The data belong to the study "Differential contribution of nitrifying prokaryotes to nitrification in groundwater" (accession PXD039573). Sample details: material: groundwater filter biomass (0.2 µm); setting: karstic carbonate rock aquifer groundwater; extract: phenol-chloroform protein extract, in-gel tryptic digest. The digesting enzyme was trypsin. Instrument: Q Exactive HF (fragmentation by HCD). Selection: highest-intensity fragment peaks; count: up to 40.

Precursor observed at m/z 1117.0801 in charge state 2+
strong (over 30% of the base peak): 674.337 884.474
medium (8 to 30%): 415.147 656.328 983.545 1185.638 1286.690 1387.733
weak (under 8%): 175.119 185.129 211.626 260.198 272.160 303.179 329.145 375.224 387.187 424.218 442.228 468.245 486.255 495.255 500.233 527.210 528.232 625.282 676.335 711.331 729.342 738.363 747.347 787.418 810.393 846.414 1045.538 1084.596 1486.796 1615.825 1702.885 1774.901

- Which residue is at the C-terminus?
  K, that is, lysine.

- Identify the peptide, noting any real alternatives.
  LASSTASEVTTTTVPIPSDDLK (confident)

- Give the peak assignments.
  185.129,b(2)
260.198,y(2)
272.160,b(3)
375.224,y(3)
387.187,internal ASEV
415.147,internal PSDD
442.228,b(5)-H2O
528.232,internal PSDDL
625.282,internal PIPSDD
656.328,y(6)-H2O
674.337,y(6)
729.342,b(8)-H2O
747.347,b(8)
787.418,y(7)
846.414,b(9)
884.474,y(8)
983.545,y(9)
1084.596,y(10)
1185.638,y(11)
1286.690,y(12)
1387.733,y(13)
1486.796,y(14)
1615.825,y(15)
1702.885,y(16)

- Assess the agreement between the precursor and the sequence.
  The theoretical m/z is 1117.0759, which gives an error of +3.7 ppm.

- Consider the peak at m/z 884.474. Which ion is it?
  m/z 884.474 is due to y(8), that is, the last 8 residues (PIPSDDLK), charge 1+.